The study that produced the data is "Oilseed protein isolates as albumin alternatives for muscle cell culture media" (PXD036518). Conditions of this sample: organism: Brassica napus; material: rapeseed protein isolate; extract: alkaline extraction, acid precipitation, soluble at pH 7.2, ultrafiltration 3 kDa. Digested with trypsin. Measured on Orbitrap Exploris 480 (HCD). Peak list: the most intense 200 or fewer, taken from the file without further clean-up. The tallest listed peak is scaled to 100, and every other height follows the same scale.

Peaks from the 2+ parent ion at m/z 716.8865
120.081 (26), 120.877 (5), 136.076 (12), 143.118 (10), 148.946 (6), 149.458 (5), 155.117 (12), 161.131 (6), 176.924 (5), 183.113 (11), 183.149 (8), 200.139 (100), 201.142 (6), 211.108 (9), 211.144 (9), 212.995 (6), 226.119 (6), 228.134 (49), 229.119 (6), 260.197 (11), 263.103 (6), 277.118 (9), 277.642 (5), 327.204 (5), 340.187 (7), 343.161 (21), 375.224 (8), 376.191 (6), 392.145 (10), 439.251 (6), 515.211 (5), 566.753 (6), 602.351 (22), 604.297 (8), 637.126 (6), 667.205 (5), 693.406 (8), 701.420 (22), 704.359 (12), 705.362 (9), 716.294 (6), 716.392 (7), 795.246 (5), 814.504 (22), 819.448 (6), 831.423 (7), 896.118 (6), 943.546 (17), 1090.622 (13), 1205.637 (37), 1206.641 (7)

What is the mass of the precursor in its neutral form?
That works out to 1431.758 Da: (m/z − 1.00728) × 2.

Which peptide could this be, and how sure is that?
NLDFELVNIDLK, confident, 99%

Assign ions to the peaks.
y2 260.197
y3 375.224
y5 602.351
y6 701.420
y7 814.504
y8 943.546
y9 1090.622
y10 1205.637
b2 228.134
b3 343.161
b7 831.423
b2-NH3 211.108
a2 200.139
int(LD) 229.119
int(DF) 263.103
int(FE) 277.118
int(LVN) 327.204
int(DFE) 392.145
imm. F 120.081
a2 iso1 201.142
y10 iso1 1206.641

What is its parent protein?
glutathione transferase (HID58_031608, A0ABQ8BUX3, Brassica napus), residues 233 to 244 (other genes whose proteins hold it: 3).

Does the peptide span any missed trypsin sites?
No, none.

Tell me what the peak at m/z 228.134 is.
That's b2 at m/z 228.134, in other words the first 2 residues (NL), charge 1+.

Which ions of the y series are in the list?
y2, y3, y5, y6, y7, y8, y9 and y10.